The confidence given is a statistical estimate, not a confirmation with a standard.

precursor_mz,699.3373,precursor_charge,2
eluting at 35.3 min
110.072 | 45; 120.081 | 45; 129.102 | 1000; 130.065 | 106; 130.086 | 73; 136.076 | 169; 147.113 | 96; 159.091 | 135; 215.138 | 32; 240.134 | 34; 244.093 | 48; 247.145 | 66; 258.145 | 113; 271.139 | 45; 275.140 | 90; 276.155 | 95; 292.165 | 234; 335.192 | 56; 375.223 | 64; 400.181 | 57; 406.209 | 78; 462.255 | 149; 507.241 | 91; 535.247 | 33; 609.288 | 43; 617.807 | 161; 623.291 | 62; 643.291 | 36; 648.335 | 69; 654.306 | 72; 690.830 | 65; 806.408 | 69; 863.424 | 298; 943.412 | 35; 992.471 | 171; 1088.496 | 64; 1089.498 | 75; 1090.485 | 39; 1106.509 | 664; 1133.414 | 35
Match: YKNEGGTWSVEK
Confidence: 0.99
Could also be: none close
Formula: C62H92N16O21
Calculated monoisotopic mass: 1396.6623 Da
Matched intensity: 83%
Bond coverage: 10 of 11
Protein's organism: Homo sapiens
Observed mass: 1396.660 Da
Residues the ladder does not order: G6-T7
Annotation:
| m/z | ion |
|---|---|
| 129.102 | y1-H2O |
| 130.086 | y1-NH3 |
| 136.076 | imm Y |
| 147.113 | y1 |
| 159.091 | imm W |
| 244.093 | NE internal |
| 258.145 | y2-H2O |
| 275.140 | b2-NH3 |
| 276.155 | y2 |
| 292.165 | b2 |
| 375.223 | y3 |
| 406.209 | b3 |
| 462.255 | y4 |
| 535.247 | b4 |
| 609.288 | y11-NH3++ |
| 617.807 | y11++ |
| 648.335 | y5 |
| 690.830 | p-NH3++ |
| 806.408 | y7 |
| 863.424 | y8 |
| 992.471 | y9 |
| 1088.496 | y10-H2O |
| 1089.498 | y10-NH3 |
| 1106.509 | y10 |

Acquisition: Derived from Homo sapiens. Note that fragmentation was by HCD.